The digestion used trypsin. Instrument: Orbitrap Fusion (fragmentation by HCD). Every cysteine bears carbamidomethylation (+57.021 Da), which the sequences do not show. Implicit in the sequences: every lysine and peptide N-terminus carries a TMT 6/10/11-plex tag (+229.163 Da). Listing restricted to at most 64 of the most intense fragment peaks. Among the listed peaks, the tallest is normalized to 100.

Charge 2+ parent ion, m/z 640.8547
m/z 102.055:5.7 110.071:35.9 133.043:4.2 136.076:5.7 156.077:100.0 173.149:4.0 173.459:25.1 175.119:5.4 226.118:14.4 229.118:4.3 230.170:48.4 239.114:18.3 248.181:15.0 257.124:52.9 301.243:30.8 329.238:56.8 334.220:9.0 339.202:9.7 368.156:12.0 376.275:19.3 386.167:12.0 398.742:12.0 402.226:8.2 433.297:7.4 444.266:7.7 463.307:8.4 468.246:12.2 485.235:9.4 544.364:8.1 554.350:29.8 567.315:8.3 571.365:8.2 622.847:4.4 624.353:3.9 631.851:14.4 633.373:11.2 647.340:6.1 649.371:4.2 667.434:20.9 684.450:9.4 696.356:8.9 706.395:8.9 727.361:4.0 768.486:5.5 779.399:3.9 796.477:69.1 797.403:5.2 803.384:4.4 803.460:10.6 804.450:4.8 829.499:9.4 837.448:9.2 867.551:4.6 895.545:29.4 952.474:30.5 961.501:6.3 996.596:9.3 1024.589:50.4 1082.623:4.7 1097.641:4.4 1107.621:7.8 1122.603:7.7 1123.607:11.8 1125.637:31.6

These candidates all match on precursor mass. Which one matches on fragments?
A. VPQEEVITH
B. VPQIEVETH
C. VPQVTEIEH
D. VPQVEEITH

B
b and y ions with a match: 8 for A, 13 for B, 7 for C and 8 for D.

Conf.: near certain
Explained peaks: y1 at 156.08, y2 at 257.12, y3 at 386.17, y4 at 485.24, y6 at 727.36, y8 at 952.47, b1 at 329.24, b3 at 554.35, b4 at 667.43, b5 at 796.48, b6 at 895.55, b7 at 1024.59, b8 at 1125.64, y2-H2O at 239.11, y3-H2O at 368.16, b8-H2O at 1107.62, a1 at 301.24, a5 at 768.49, a6 at 867.55, a7 at 996.60, a8 at 1097.64, precursor-H2O 2+ at 631.85, internal PQ at 226.12, internal EV at 229.12, internal PQI at 339.20, internal PQIE at 468.25, internal PQIEV at 567.32, internal PQIEVE at 696.36, Imm-E at 102.06, Imm-H at 110.07, whole tag at 230.17